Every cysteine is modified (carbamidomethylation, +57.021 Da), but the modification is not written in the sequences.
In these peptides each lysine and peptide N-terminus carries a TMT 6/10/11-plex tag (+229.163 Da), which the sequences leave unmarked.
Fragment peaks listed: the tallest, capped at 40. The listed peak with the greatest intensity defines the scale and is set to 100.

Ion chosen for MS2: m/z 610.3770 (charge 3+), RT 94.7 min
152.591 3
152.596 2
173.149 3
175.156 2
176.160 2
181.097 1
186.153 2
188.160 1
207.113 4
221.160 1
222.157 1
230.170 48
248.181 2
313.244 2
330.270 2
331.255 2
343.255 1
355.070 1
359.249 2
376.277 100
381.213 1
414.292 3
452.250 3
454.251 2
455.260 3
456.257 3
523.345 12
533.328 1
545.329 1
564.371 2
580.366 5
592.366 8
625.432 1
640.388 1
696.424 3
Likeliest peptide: no reliable match
Neutral mass: 1828.109 Da

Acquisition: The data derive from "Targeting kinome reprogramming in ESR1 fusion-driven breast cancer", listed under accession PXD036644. The study covers Homo sapiens and Mus musculus. Experimental condition: material: patient-derived xenograft tumor; clinical group: ER-positive breast cancer; fraction: 04. The protease used was trypsin. Fragmentation was carried out by HCD, with LTQ Orbitrap as the instrument.